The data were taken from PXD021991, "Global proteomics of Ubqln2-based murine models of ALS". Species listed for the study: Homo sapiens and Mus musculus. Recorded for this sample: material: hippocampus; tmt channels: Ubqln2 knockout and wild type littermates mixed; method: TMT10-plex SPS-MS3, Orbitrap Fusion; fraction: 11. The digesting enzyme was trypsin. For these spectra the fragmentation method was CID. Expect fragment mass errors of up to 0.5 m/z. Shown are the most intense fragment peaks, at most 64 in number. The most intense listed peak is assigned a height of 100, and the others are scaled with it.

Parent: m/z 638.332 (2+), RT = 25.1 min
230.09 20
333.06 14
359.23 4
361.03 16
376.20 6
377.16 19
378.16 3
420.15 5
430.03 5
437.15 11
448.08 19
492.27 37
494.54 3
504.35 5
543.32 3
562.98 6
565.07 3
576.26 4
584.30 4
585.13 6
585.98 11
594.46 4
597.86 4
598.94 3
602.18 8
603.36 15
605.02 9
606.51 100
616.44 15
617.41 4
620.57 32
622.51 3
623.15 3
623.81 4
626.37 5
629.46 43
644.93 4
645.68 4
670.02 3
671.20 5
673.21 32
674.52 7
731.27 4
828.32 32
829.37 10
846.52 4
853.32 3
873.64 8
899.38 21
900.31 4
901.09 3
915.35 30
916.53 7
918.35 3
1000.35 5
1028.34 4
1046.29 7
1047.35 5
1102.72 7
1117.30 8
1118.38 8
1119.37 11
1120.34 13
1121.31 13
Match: [+229.1629]-MSPGAPETTR - 0.99
Modifications: a TMT 6/10/11-plex tag on the N-terminus; Chemical formula: C50[13C]4H91N14[15N]O18S; Taxon: Mus musculus
Assigned peaks:
a1	333.06
b1	361.03
y3	377.16
y3 M+1	378.16
a2	420.15
b2	448.08
b4-H2O	584.30
b4	602.18
y5	603.36
p-H2O++	629.46
b5	673.21
y7	731.27
y8	828.32
y8 M+1	829.37
b7	899.38
b7 M+1	900.31
y9	915.35
y9 M+1	916.53
b8	1000.35